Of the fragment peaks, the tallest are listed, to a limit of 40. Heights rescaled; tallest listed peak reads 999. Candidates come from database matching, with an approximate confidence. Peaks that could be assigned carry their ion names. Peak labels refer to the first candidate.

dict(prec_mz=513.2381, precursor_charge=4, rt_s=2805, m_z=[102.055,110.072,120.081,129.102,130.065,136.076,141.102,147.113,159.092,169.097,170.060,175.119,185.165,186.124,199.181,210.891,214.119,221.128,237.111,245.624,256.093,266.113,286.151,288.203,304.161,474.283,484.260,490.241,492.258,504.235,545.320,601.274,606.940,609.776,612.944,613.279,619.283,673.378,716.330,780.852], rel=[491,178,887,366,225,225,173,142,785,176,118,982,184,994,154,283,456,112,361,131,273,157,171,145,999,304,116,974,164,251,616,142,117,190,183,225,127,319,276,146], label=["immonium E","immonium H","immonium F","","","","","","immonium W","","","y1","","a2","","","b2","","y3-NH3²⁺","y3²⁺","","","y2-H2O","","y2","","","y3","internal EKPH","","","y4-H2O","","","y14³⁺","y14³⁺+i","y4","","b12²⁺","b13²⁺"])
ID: NVFTEKPHFTDDEWER [90%]
Mods: none
Calculated monoisotopic mass: 2048.9228 Da
Explained intensity: 65%
Bonds covered: 5 of 15
From protein: Inosose dehydratase (iolE, P42416)
Measured neutral mass: 2048.923 Da

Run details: Derived from Bacillus subtilis subsp. subtilis str. 168. Peptides were generated by digestion with trypsin. The instrument used was Q Exactive HF.